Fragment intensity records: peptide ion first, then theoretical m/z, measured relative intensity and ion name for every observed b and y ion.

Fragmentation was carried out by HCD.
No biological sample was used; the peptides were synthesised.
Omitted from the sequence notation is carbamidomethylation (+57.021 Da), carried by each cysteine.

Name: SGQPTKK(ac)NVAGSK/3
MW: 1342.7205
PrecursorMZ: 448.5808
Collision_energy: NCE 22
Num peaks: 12
145.0608 6 b2
273.1194 10 b3
291.1663 2 y3
362.2034 7 y4
442.2352 2 b8++
461.2718 2 y5
487.7851 2 y9++
491.7694 2 b9++
536.3115 100 y10++
575.3148 2 y6
600.3408 2 y11++
628.8515 3 y12++

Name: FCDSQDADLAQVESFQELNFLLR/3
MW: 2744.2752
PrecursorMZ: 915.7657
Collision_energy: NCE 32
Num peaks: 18
175.1190 62 y1
288.2030 54 y2
308.1064 22 b2
401.2871 23 y3
548.3555 41 y4
662.3984 70 y5
753.2509 30 b6
775.4825 62 y6
904.5251 88 y7
939.3149 77 b8
1032.5836 100 y8
1052.3989 43 b9
1123.4360 23 b10
1179.6521 51 y9
1266.6841 85 y10
1395.7267 84 y11
1494.7952 51 y12
1693.8907 22 y14

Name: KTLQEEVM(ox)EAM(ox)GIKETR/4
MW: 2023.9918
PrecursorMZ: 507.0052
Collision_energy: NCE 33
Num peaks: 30
175.1190 59 y1
230.1499 9 b2
236.1499 3 b4++
267.1557 5 y4++
276.1666 60 y2
300.6712 5 b5++
323.6978 2 y5++
343.2340 16 b3
352.2085 10 y6++
365.1925 6 b6++
399.8582 9 y10+++
405.2092 19 y3
414.7267 2 b7++
425.7262 15 y7++
432.8811 14 y11+++
461.2448 49 y8++
471.2926 19 b4
525.7661 66 y9++
533.3042 33 y4
588.2843 3 b10++
599.2838 100 y10++
600.3351 28 b5
646.3882 9 y5
648.8179 16 y11++
703.4097 20 y6
729.3777 48 b6
828.4462 11 b7
850.4451 8 y7
921.4822 7 y8
1050.5248 3 y9

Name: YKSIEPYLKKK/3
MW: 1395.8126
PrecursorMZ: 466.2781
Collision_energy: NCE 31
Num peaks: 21
147.1128 37 y1
258.6970 3 y4++
275.2078 14 y2
292.1656 30 b2
311.1658 6 b5++
359.6921 9 b6++
379.1976 6 b3
388.7551 64 y6++
403.3027 16 y3
453.2764 10 y7++
492.2816 7 b4
509.8184 4 y8++
516.3868 30 y4
553.3344 100 y9++
617.3819 30 y10++
621.3243 18 b5
679.4501 18 y5
718.3770 5 b6
776.5029 78 y6
905.5455 25 y7
1105.6616 3 y9

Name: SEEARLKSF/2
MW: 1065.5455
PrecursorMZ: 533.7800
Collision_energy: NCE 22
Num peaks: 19
166.0863 10 y1
217.0819 43 b2
253.1183 88 y2
346.1245 11 b3
361.2214 6 y6++
381.2133 9 y3
407.7245 35 b7++
417.1616 2 b4
425.7427 32 y7++
451.2405 100 b8++
490.2640 9 y8++
494.2973 5 y4
573.2627 10 b5
650.3984 6 y5
686.3468 12 b6
721.4355 15 y6
814.4418 71 b7
850.4781 32 y7
901.4738 5 b8

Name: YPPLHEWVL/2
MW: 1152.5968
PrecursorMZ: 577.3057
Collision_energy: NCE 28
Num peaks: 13
132.1019 33 y1
231.1703 24 y2
261.1234 43 b2
462.2242 27 b7++
495.7740 33 y8++
511.7584 12 b8++
608.3191 6 b5
683.3511 8 y5
737.3617 13 b6
893.4880 100 y7
923.4410 45 b7
990.5407 27 y8
1022.5094 23 b8